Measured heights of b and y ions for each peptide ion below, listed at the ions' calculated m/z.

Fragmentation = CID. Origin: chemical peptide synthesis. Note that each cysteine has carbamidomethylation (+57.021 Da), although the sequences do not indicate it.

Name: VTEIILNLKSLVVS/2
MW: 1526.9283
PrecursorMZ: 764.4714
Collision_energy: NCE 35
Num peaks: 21
304.187 2 y3
443.250 3 b4
504.303 2 y5
556.334 8 b5
612.882 17 b11++
632.398 9 y6
662.416 100 b12++
664.413 2 y12++
669.418 10 b6
711.950 48 b13++
714.937 2 y13++
745.482 4 y7
783.461 5 b7
859.525 8 y8
896.545 10 b8
972.609 7 y9
1024.640 4 b9
1085.693 3 y10
1111.672 3 b10
1224.756 16 b11
1323.825 37 b12

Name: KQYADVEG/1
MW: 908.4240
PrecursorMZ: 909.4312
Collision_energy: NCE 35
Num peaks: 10
257.161 2 b2
304.150 2 y3
420.224 5 b3
490.214 2 y5
491.261 13 b4
606.288 39 b5
653.278 7 y6
705.357 100 b6
781.336 13 y7
834.399 71 b7

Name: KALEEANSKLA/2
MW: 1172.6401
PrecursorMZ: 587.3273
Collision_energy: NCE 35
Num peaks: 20
200.139 1 b2
203.139 4 y2
313.223 5 b3
331.234 2 y3
418.266 2 y4
422.214 1 b8++
442.266 6 b4
486.261 7 b9++
532.309 1 y5
542.803 100 b10++
571.309 8 b5
603.346 2 y6
642.346 6 b6
732.389 4 y7
756.389 5 b7
843.421 15 b8
861.431 4 y8
971.516 25 b9
974.515 4 y9
1045.552 11 y10

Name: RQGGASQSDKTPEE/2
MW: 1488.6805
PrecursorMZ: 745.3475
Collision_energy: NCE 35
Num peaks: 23
374.156 69 y3
399.210 2 b4
470.247 2 b5
475.203 19 y4
508.249 1 b10++
546.246 1 y10++
557.279 2 b6
558.773 24 b11++
574.757 2 y11++
603.298 12 y5
607.300 4 b12++
667.297 6 y13++
671.821 43 b13++
685.338 13 b7
718.325 1 y6
772.370 8 b8
805.357 5 y7
887.397 42 b9
1015.492 64 b10
1020.448 2 y9
1116.539 100 b11
1205.528 2 y12
1333.587 1 y13

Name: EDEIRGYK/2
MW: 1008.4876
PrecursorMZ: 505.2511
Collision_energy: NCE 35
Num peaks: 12
310.176 7 y2
318.695 21 y5++
367.198 21 y3
374.119 36 b3
383.216 100 y6++
432.198 14 b7++
440.730 50 y7++
487.203 79 b4
523.299 21 y4
636.383 21 y5
765.425 14 y6
863.389 21 b7

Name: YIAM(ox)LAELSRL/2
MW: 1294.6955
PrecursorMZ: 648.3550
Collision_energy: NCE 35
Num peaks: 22
277.155 9 b2
288.203 14 y2
348.192 4 b3
375.235 22 y3
474.763 2 y8++
488.319 17 y4
495.227 10 b4
510.281 12 y9++
566.823 4 y10++
582.808 100 b10++
608.311 17 b5
617.362 36 y5
679.348 14 b6
688.399 33 y6
801.483 19 y7
808.391 12 b7
921.475 20 b8
948.518 11 y8
1008.507 10 b9
1019.555 47 y9
1132.639 4 y10
1164.608 2 b10

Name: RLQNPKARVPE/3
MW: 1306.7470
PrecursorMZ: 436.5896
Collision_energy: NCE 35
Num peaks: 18
148.060 11 y1
245.113 26 y2
305.177 5 b5++
344.182 11 y3
369.224 5 b6++
398.251 63 b3
404.743 79 b7++
455.759 5 y8++
482.794 26 b8++
500.283 16 y4
512.294 74 b4
519.788 11 y9++
532.328 42 b9++
571.320 100 y5
576.330 11 y10++
580.854 16 b10++
699.415 11 y6
796.468 5 y7

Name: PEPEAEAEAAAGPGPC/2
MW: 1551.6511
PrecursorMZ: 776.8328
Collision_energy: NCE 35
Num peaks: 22
276.101 8 y2
333.123 5 y3
430.175 23 y4
453.198 3 b4
487.197 86 y5
524.235 3 b5
558.234 43 y6
629.271 37 y7
653.278 9 b6
700.308 28 y8
724.315 17 b7
829.351 10 y9
853.357 28 b8
900.388 11 y10
924.395 35 b9
995.432 48 b10
1029.431 5 y11
1066.469 100 b11
1100.468 2 y12
1123.490 23 b12
1277.564 3 b14
1374.617 3 b15

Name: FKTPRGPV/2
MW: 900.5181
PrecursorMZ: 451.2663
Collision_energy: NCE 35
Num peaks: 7
276.171 46 b2
377.218 23 b3
392.727 5 b7++
428.262 4 y4
525.314 41 y5
626.362 100 y6
784.446 1 b7

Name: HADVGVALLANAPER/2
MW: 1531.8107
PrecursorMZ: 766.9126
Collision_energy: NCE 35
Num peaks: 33
324.130 23 b3
325.666 4 b7++
385.711 2 y7++
401.214 28 y3
423.199 33 b4
442.253 2 y8++
472.251 23 y4
474.269 1 b10++
477.772 2 y9++
480.220 17 b5
555.817 3 y11++
566.809 1 b12++
579.289 53 b6
586.294 35 y5
605.351 2 y12++
615.336 1 b13++
650.326 39 b7
657.331 77 y6
662.865 2 y13++
698.383 3 y14++
770.416 3 y7
876.494 53 b9
883.500 54 y8
947.531 26 b10
954.537 97 y9
1053.605 20 y10
1061.574 16 b11
1110.627 100 y11
1132.611 32 b12
1209.695 41 y12
1324.722 79 y13
1358.706 6 b14
1395.759 17 y14

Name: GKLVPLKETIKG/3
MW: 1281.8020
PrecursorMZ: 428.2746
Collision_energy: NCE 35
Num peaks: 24
186.124 21 b2
204.134 8 y2
248.168 3 b5++
299.208 8 b3
304.710 1 b6++
317.218 3 y3
338.205 10 y6++
368.758 10 b7++
398.276 38 b4
418.266 20 y4
443.274 100 y8++
483.803 8 b9++
492.808 31 y9++
495.329 6 b5
540.345 31 b10++
547.309 27 y5
549.350 70 y10++
604.392 3 b11++
608.413 14 b6
613.398 4 y11++
675.404 10 y6
736.508 3 b7
788.488 1 y7
885.540 18 y8

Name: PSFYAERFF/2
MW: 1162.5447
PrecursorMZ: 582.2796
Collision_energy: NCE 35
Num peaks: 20
166.086 7 y1
185.092 4 b2
313.155 8 y2
332.160 6 b3
416.703 4 y6++
426.206 11 b7++
469.256 9 y3
490.237 21 y7++
495.224 4 b4
499.740 100 b8++
533.753 3 y8++
566.261 18 b5
598.298 12 y4
669.336 18 y5
695.304 2 b6
832.399 21 y6
851.405 8 b7
979.467 19 y7
998.473 34 b8
1066.499 7 y8

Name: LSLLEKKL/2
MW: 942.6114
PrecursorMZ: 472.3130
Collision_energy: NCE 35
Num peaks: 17
201.123 16 b2
260.197 15 y2
314.207 10 b3
315.713 4 y5++
342.718 2 b6++
372.255 40 y6++
388.292 35 y3
406.766 52 b7++
415.771 100 y7++
427.292 22 b4
517.334 62 y4
556.334 16 b5
630.419 44 y5
684.429 6 b6
743.503 31 y6
812.524 29 b7
830.535 25 y7